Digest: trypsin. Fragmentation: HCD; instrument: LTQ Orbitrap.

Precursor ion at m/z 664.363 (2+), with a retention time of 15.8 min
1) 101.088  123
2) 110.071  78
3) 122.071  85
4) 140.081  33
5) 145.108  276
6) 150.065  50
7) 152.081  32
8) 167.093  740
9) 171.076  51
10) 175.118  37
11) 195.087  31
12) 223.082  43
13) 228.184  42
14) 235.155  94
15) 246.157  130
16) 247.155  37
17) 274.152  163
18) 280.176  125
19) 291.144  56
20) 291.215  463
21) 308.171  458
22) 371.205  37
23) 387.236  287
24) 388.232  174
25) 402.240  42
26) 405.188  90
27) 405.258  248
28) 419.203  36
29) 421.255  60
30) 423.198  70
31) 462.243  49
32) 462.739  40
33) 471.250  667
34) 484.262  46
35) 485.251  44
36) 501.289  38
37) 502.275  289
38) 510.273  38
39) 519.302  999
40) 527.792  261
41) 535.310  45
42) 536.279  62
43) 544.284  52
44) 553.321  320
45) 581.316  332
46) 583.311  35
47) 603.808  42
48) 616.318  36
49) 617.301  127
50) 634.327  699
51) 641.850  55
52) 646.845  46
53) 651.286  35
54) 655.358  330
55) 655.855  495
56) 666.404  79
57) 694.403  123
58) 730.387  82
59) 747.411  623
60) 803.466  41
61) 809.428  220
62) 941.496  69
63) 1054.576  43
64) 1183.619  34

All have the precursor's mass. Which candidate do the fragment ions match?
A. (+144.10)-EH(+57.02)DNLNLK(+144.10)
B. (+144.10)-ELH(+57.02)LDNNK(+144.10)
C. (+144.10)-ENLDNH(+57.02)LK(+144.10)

B, sequence (+144.10)-ELH(+57.02)LDNNK(+144.10). How many b and y ions match? 4 for A, 15 for B and 6 for C.

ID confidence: 0.90
Explained peaks: {"291.22": "y1", "405.26": "y2", "519.30": "y3", "634.33": "y4", "747.41": "y5", "941.50": "y6", "471.25": "y6²⁺", "1054.58": "y7", "527.79": "y7²⁺", "274.15": "b1", "387.24": "b2", "581.32": "b3", "694.40": "b4", "809.43": "b5", "462.24": "b6²⁺", "388.23": "y2-NH3", "501.29": "y3-H2O", "502.28": "y3-NH3", "616.32": "y4-H2O", "617.30": "y4-NH3", "730.39": "y5-NH3", "462.74": "y6-NH3²⁺", "246.16": "a1", "553.32": "a3", "666.40": "a4", "655.36": "precursor-H2O²⁺", "655.86": "precursor-NH3²⁺", "280.18": "internal-LH(+57.02)-CO", "308.17": "internal-LH(+57.02)", "421.26": "internal-LH(+57.02)L", "423.20": "internal-H(+57.02)LD", "536.28": "internal-LH(+57.02)LD", "110.07": "Imm-H", "145.11": "intact tag"}